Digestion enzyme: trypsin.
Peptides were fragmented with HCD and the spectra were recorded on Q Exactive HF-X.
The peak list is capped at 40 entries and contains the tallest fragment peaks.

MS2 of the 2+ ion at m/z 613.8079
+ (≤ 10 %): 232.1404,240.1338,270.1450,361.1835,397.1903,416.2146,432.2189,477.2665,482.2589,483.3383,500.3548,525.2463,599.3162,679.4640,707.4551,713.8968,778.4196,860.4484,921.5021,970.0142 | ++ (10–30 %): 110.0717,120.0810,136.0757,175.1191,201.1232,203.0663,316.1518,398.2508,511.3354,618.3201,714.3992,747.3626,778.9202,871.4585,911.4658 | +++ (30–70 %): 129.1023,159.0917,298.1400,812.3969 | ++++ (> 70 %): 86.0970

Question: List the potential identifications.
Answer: DSLVSSLQFCK - near certain, 99%

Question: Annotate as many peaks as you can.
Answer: 86.10: immonium L/I; 120.08: immonium F; 129.10: y1-H2O+; 201.12: int. SL; 203.07: b2+; 298.14: b3-H2O+; 316.15: b3+; 397.19: y3+; 416.21: int. SSLQ; 525.25: y4+; 812.40: y7+; 911.47: y8+

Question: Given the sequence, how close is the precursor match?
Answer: We calculate m/z 613.8079, so the error is 0.0 ppm.

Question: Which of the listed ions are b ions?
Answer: b2 and b3.

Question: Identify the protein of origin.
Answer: Cleavage and polyadenylation specificity factor subunit 2 (Cpsf2, O35218), residues 612 to 622.

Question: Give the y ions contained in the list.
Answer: y3, y4, y7 and y8.